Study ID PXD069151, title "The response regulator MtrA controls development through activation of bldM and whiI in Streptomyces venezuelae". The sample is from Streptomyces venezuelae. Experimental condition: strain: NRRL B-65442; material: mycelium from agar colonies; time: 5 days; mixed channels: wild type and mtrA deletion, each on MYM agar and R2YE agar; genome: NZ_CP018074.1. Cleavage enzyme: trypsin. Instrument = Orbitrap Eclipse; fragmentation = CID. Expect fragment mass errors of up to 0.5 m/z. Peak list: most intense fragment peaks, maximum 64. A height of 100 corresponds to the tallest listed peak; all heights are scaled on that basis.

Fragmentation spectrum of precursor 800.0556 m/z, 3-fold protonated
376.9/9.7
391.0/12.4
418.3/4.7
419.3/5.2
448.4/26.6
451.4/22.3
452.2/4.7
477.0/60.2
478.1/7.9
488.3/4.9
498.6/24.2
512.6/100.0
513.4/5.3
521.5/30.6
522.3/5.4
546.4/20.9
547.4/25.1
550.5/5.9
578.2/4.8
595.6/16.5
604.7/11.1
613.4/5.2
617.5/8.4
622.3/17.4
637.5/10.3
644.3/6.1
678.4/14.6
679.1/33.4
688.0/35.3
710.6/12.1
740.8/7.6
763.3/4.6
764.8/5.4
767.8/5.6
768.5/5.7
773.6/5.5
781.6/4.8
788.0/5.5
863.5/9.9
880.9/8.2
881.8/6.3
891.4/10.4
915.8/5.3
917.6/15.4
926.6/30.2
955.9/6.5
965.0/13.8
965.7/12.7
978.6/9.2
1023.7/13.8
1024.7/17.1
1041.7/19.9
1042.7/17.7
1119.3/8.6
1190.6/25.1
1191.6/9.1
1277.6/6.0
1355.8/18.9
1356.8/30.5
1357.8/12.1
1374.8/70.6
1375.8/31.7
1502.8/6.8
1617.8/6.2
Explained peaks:
y4 488.3
y5 +E 617.5
y7 +MD 863.5
y8 +D 978.6
y10 +PD 1190.6
y11 +S 1277.6
y12 +P 1374.8
y12²⁺ 688.0
y14 +GA 1502.8
y15 +D 1617.8
y17²⁺ +PH 926.6
b1 +[TMTpro]-L 418.3
b4 +Q[Deamidated]PH 781.6
b7 +DGA 1024.7
b9²⁺ +PS 604.7
b12²⁺ +PDD 768.5
b14²⁺ +MD 891.4
b15²⁺ +E 955.9
y12-H2O²⁺ 679.1
y17-H2O²⁺ 917.6
b2 or y9²⁺ 547.4
y10 13C 1191.6
y12 13C 1375.8
Candidate: [TMTpro]-LQ[Deamidated]PHDGAPSPDDMDELLSR, probability 95%
Modified residues: a TMTpro tag on the N-terminus and deamidation on Q2 | Chemical formula: C95[13C]7H161N25[15N]2O37S | Backbone bonds with an ion: 11 of 18 | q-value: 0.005 | From protein: Crp/Fnr family transcriptional regulator (DEJ46_12835, A0A5P2ASQ0) | Protein positions: 319-337 | Organism: Streptomyces venezuelae